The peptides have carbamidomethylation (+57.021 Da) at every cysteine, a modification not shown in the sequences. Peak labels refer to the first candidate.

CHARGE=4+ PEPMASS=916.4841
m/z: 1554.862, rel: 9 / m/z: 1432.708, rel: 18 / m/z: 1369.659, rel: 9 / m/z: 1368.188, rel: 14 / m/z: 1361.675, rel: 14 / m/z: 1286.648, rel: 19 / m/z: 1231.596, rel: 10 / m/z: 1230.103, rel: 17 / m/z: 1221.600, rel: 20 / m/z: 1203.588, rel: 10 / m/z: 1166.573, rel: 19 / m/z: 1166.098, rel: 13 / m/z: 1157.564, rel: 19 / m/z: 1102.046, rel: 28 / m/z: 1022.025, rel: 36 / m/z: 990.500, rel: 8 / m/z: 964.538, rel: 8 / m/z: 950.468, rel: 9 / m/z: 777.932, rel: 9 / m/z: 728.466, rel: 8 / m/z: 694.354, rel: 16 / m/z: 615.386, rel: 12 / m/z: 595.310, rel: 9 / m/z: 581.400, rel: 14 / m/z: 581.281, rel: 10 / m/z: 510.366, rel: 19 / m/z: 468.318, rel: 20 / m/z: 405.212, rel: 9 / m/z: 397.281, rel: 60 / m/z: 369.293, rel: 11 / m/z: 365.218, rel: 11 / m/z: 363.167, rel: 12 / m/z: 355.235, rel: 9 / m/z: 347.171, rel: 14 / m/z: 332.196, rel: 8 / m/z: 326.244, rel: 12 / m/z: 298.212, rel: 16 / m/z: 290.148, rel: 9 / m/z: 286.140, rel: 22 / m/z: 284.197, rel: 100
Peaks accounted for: y3 +FAK 365.218, y5 +TE 595.310, y19^2+ 1166.573, y23^2+ 1432.708, b3 +ALV 284.197, b4 +L 397.281, b5 +I 510.366, b6 +A 581.400, b7 +F 728.466, y19-H2O^2+ 1157.564, y20-H2O^2+ 1221.600, internal-AFA 290.148, internal-LIA 298.212, internal-LVL 326.244, internal-IAF 332.196, internal-FAQ 347.171, internal-AQY 363.167, internal-QYL 405.212
Peptide call: ALVLIAFAQYLQQCPFEDHVK(me3)LVNEVTEFAK (confidence 0.30)

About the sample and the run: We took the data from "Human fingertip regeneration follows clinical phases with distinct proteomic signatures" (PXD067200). Species of origin: Homo sapiens. Experimental condition: material: wound fluid; clinical group: fingertip amputation wound; treatment: silicone finger cap. Peptides were produced with trypsin as the protease. The instrument used was Q Exactive HF.